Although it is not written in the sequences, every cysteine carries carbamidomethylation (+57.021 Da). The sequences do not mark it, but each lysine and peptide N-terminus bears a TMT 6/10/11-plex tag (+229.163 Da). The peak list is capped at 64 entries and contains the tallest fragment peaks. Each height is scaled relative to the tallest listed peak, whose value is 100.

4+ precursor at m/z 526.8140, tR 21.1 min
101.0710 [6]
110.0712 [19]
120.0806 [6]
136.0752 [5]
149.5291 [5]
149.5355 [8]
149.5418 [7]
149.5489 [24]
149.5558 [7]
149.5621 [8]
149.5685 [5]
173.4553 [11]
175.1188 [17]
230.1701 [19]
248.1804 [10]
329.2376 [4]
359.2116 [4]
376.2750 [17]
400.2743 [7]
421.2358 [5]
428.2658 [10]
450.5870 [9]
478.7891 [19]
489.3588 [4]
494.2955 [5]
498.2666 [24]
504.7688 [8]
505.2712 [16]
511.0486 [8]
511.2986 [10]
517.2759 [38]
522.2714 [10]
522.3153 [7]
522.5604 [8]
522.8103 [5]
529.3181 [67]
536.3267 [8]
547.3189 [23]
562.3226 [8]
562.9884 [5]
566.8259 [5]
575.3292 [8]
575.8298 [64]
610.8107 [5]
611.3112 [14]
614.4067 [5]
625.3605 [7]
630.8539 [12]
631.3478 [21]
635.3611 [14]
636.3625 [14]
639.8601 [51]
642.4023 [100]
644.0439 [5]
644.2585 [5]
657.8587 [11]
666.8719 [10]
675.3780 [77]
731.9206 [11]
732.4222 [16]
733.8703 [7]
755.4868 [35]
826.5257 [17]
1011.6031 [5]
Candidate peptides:
1. VAELLAQGHTKPPER - firm, 99%
PTMs: only the fixed ones; Formula: C88[13C]8H160N24[15N]2O26; Theoretical neutral mass: 2103.2206 Da; Error: +3.0 ppm; Bonds covered: 12 of 14; Source protein: F-box/WD repeat-containing protein 5 (FBXW5, Q969U6); Location: 327-341; Taxon: Homo sapiens; Observed mass: 2103.227 Da
Identified fragments: Imm-Q = 101.07; Imm-H = 110.07; y1 = 175.12; whole tag = 230.17; b1 = 329.24; b2 = 400.27; y5++ = 428.27; y10+++ = 450.59; y6++ = 478.79; y4 = 498.27; p-NH3++++ = 522.56; p-NH3++++ isotope = 522.81; b3 = 529.32; b11+++ = 536.33; y7++ = 547.32; y8-H2O++ = 566.83; y8++ = 575.83; a4 = 614.41; b10++ = 625.36; y9-H2O++ = 630.85; y9-NH3++ = 631.35; y9++ = 639.86; b4 = 642.40; b14+++ = 644.04; y10++ = 675.38; y11++ = 731.92; y11++ isotope = 732.42; b5 = 755.49; b6 = 826.53; b8 = 1011.60

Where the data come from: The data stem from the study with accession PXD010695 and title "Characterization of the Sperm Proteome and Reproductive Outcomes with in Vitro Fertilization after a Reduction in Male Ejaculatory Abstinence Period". Origin (species): Homo sapiens. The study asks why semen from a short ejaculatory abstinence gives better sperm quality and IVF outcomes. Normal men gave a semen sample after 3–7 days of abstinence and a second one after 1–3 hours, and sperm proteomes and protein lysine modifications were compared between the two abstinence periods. Sample details: material: sperm from semen; clinical group: normal. Proteolysis: trypsin. Spectra were acquired by HCD fragmentation; the instrument was Orbitrap Fusion.